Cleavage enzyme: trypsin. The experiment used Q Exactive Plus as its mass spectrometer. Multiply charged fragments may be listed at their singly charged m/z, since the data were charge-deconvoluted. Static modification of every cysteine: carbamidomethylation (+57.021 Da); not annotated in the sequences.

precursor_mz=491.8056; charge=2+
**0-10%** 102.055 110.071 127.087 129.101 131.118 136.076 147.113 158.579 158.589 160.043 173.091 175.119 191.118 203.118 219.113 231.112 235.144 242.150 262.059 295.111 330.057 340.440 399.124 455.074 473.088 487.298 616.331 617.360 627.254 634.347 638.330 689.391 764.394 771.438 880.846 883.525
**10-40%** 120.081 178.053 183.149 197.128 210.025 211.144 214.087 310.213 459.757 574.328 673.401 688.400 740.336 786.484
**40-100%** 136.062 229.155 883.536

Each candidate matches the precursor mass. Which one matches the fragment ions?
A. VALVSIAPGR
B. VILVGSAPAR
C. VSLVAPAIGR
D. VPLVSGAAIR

Best fit: D
Ion matches (b and y): 2 for A, 2 for B, 2 for C and 8 for D.

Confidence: almost certain
Assignments: {"y1": 175.119, "b2": 197.128, "b3": 310.213, "y5": 487.298, "y6": 574.328, "y7": 673.401, "y8": 786.484, "y9": 883.536}